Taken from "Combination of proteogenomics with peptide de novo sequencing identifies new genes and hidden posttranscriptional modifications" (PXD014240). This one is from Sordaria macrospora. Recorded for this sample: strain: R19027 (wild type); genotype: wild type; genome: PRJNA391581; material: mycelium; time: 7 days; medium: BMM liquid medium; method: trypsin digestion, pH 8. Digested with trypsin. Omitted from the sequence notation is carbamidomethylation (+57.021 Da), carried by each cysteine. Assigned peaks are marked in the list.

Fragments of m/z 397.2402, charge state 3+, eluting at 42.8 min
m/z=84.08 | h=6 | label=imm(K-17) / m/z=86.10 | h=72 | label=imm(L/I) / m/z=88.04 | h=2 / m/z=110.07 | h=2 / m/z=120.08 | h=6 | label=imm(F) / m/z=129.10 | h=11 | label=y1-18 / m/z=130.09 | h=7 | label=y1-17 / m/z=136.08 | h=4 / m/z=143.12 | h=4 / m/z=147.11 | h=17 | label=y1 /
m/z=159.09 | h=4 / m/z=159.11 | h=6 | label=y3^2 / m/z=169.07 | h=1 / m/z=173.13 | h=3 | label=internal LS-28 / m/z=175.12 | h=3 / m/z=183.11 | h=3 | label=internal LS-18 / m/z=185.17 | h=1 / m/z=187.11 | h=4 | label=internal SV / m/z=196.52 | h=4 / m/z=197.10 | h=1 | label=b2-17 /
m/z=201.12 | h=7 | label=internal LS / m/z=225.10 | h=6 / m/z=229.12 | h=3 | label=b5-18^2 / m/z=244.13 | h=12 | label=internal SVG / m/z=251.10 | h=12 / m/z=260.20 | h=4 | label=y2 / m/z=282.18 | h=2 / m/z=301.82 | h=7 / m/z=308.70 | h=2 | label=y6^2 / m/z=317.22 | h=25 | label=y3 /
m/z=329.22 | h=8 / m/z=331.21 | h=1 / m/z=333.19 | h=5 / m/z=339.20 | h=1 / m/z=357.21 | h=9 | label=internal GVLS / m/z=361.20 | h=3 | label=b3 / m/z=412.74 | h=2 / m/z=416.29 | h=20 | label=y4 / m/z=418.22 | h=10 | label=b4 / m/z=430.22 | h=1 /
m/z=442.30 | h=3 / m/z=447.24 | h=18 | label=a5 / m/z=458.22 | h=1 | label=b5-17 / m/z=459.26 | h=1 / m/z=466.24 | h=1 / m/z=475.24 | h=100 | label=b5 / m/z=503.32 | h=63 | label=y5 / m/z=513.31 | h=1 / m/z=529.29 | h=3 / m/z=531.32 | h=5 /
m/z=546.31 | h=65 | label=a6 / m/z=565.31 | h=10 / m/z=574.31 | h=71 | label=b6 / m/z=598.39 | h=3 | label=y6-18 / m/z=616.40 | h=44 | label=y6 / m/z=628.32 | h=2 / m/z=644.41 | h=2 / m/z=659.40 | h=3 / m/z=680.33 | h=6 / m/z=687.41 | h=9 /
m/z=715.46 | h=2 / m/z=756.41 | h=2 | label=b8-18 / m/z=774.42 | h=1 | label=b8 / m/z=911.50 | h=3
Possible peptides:
1. RGFGGVLSVGIK: 99%
Elemental formula: C54H92N16O14; Theoretical neutral mass: 1188.6979 Da; Precursor mass error: +0.7 ppm; Matched intensity: 83%; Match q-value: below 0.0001; Source protein: O-acetylhomoserine aminocarboxypropyltransferase (SMACR_02379, A0A8S8ZSU4); Order not fixed by the main ion series: R1-F3